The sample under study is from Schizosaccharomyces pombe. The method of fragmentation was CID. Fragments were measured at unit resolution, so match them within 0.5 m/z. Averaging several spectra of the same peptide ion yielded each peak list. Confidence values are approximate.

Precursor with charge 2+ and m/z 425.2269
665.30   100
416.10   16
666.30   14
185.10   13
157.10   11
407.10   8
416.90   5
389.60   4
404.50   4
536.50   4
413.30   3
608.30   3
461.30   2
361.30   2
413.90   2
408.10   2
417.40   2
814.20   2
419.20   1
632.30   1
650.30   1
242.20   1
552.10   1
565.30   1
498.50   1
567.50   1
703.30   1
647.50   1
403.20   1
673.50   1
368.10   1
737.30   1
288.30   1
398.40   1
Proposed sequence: ALGFNAEK (very strong, 98%)
Mods: none | Formula: C38H60N10O12 | Monoisotopic mass: 848.4392 Da | Bonds covered: 4 of 7 | Protein's organism: Schizosaccharomyces pombe | Order taken from the database: N5-K8
Annotated peaks: 665.30 [y6]; 416.10 [p-H2O++]; 666.30 [y6 M+1]; 185.10 [b2]; 157.10 [a2]; 389.60 [y7++]; 608.30 [y5]; 461.30 [y4]; 361.30 [a4]